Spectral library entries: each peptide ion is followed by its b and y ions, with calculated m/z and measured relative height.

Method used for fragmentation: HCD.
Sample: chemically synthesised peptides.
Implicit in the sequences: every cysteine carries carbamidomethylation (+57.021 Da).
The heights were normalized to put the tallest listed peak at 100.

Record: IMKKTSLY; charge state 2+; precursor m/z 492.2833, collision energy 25
(182.0812 m/z, 34) = y1
(245.1318 m/z, 23) = b2
(295.1652 m/z, 5) = y2
(370.2211 m/z, 10) = y6 2+
(401.7464 m/z, 21) = b7 2+
(435.7413 m/z, 43) = y7 2+
(501.3217 m/z, 3) = b4
(602.3694 m/z, 2) = b5
(611.3399 m/z, 16) = y5
(689.4014 m/z, 27) = b6
(739.4349 m/z, 100) = y6
(802.4855 m/z, 21) = b7
(870.4753 m/z, 44) = y7

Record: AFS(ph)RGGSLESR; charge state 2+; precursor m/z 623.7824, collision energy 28
(175.1190 m/z, 14) = y1
(262.1510 m/z, 100) = y2
(391.1936 m/z, 3) = y3
(431.2305 m/z, 32) = y8 2+
(504.2776 m/z, 3) = y4
(514.7297 m/z, 9) = y9 2+
(648.3311 m/z, 4) = y6
(705.3526 m/z, 22) = y7
(985.4139 m/z, 13) = b9

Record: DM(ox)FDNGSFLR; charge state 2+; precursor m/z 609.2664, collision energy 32
(175.1190 m/z, 17) = y1
(263.0696 m/z, 60) = b2
(288.2030 m/z, 7) = y2
(410.1380 m/z, 5) = b3
(435.2714 m/z, 10) = y3
(478.2352 m/z, 1) = y8 2+
(522.3035 m/z, 9) = y4
(525.1650 m/z, 3) = b4
(579.3250 m/z, 32) = y5
(693.3679 m/z, 54) = y6
(808.3948 m/z, 60) = y7
(955.4632 m/z, 100) = y8

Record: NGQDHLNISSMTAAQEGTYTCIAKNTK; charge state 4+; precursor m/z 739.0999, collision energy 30
(147.1128 m/z, 27) = y1
(248.1605 m/z, 12) = y2
(362.2034 m/z, 13) = y3
(390.1752 m/z, 12) = b7 2+
(446.7172 m/z, 18) = b8 2+
(468.2526 m/z, 9) = y8 2+
(549.7842 m/z, 10) = y9 2+
(561.3355 m/z, 12) = y5
(600.3081 m/z, 10) = y10 2+
(628.8188 m/z, 52) = y11 2+
(665.3002 m/z, 29) = b6
(693.3401 m/z, 41) = y12 2+
(757.3694 m/z, 64) = y13 2+
(779.3431 m/z, 66) = b7
(792.8879 m/z, 100) = y14 2+
(828.4065 m/z, 90) = y15 2+
(834.4502 m/z, 24) = y7
(878.9304 m/z, 98) = y16 2+
(892.4272 m/z, 52) = b8
(935.4979 m/z, 44) = y8
(944.4506 m/z, 36) = y17 2+
(979.4592 m/z, 47) = b9
(987.9666 m/z, 35) = y18 2+
(1031.4827 m/z, 25) = y19 2+
(1066.4912 m/z, 13) = b10
(1199.6089 m/z, 13) = y10
(1256.6304 m/z, 26) = y11
(1385.6730 m/z, 29) = y12

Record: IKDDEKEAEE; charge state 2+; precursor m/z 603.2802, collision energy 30
(148.0604 m/z, 21) = y1
(242.1863 m/z, 28) = b2
(277.1030 m/z, 8) = y2
(357.2133 m/z, 5) = b3
(472.2402 m/z, 9) = b4
(529.7537 m/z, 25) = b9 2+
(546.7382 m/z, 100) = y9 2+
(605.2777 m/z, 7) = y5
(734.3203 m/z, 13) = y6
(849.3472 m/z, 13) = y7
(858.4203 m/z, 6) = b7
(929.4575 m/z, 12) = b8
(964.3742 m/z, 90) = y8
(1058.5000 m/z, 6) = b9
(1092.4691 m/z, 17) = y9

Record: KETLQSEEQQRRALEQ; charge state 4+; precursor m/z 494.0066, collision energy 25
(147.0764 m/z, 17) = y1
(258.1448 m/z, 8) = b2
(300.6712 m/z, 9) = b5 2+
(344.1872 m/z, 1) = b6 2+
(359.1925 m/z, 17) = b3
(458.5638 m/z, 4) = y11 3+
(472.2766 m/z, 25) = b4
(501.2500 m/z, 4) = y12 3+
(514.7834 m/z, 3) = y8 2+
(566.6358 m/z, 2) = b14 3+
(579.3047 m/z, 22) = y9 2+
(600.3351 m/z, 6) = b5
(609.6500 m/z, 19) = b15 3+
(615.6414 m/z, 2) = y15 3+
(643.8260 m/z, 16) = y10 2+
(679.3389 m/z, 6) = b11 2+
(687.3420 m/z, 100) = y11 2+
(751.3713 m/z, 6) = y12 2+

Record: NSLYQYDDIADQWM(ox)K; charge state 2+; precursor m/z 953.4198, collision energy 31
(147.1128 m/z, 4) = y1
(202.0822 m/z, 46) = b2
(294.1482 m/z, 18) = y2
(315.1663 m/z, 100) = b3
(478.2296 m/z, 13) = b4
(480.2275 m/z, 25) = y3
(606.2882 m/z, 4) = b5
(608.2861 m/z, 22) = y4
(723.3130 m/z, 22) = y5
(769.3515 m/z, 5) = b6
(794.3502 m/z, 29) = y6
(884.3785 m/z, 1) = b7
(907.4342 m/z, 14) = y7
(999.4054 m/z, 3) = b8
(1022.4612 m/z, 14) = y8
(1137.4882 m/z, 24) = y9
(1298.5536 m/z, 1) = b11
(1300.5514 m/z, 41) = y10
(1428.6100 m/z, 13) = y11
(1591.6733 m/z, 14) = y12

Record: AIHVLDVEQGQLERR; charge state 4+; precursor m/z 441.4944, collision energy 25
(166.1137 m/z, 1) = y2 2+
(175.1190 m/z, 3) = y1
(287.1770 m/z, 3) = y4 2+
(296.1666 m/z, 1) = y7 3+
(322.1874 m/z, 9) = b3
(325.1870 m/z, 9) = b6 2+
(331.2201 m/z, 5) = y2
(351.2063 m/z, 2) = y5 2+
(372.2036 m/z, 3) = y9 3+
(374.7213 m/z, 2) = b7 2+
(379.7170 m/z, 41) = y6 2+
(421.2558 m/z, 12) = b4
(439.2425 m/z, 2) = b8 2+
(443.7463 m/z, 100) = y7 2+
(508.2676 m/z, 85) = y8 2+
(526.9498 m/z, 4) = y13 3+
(534.3398 m/z, 7) = b5
(557.8018 m/z, 14) = y9 2+
(615.3153 m/z, 9) = y10 2+
(649.3668 m/z, 57) = b6
(748.4352 m/z, 23) = b7
(877.4778 m/z, 4) = b8

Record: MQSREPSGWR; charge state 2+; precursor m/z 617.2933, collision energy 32
(175.1190 m/z, 73) = y1
(260.1064 m/z, 36) = b2
(444.2278 m/z, 9) = y7 2+
(487.7438 m/z, 15) = y8 2+
(503.2395 m/z, 17) = b4
(551.7731 m/z, 8) = y9 2+
(602.3045 m/z, 100) = y5
(632.2820 m/z, 41) = b5
(731.3471 m/z, 33) = y6
(816.3669 m/z, 10) = b7
(873.3883 m/z, 26) = b8
(1059.4677 m/z, 26) = b9

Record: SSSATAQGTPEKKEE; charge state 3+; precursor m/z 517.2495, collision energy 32
(175.0713 m/z, 75) = b2
(380.1978 m/z, 32) = y6 2+
(405.1980 m/z, 24) = y3
(523.2617 m/z, 32) = y9 2+
(533.2930 m/z, 21) = y4
(558.7802 m/z, 35) = y10 2+
(609.3041 m/z, 59) = y11 2+
(644.8226 m/z, 37) = y12 2+
(688.3386 m/z, 100) = y13 2+
(731.8546 m/z, 14) = y14 2+
(759.3883 m/z, 71) = y6
(917.4575 m/z, 39) = y8

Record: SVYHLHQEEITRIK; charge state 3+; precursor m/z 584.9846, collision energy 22
(187.1077 m/z, 14) = b2
(350.1711 m/z, 4) = b3
(369.1901 m/z, 3) = b6 2+
(433.2194 m/z, 13) = b7 2+
(487.2299 m/z, 4) = b4
(497.7407 m/z, 14) = b8 2+
(508.7904 m/z, 24) = y8 2+
(517.3456 m/z, 4) = y4
(562.2620 m/z, 24) = b9 2+
(577.3198 m/z, 11) = y9 2+
(600.3140 m/z, 3) = b5
(618.8040 m/z, 5) = b10 2+
(630.4297 m/z, 10) = y5
(633.8619 m/z, 17) = y10 2+
(702.3913 m/z, 40) = y11 2+
(737.3729 m/z, 5) = b6
(759.4723 m/z, 5) = y6
(783.9230 m/z, 100) = y12 2+
(803.9205 m/z, 9) = b13 2+
(888.5149 m/z, 4) = y7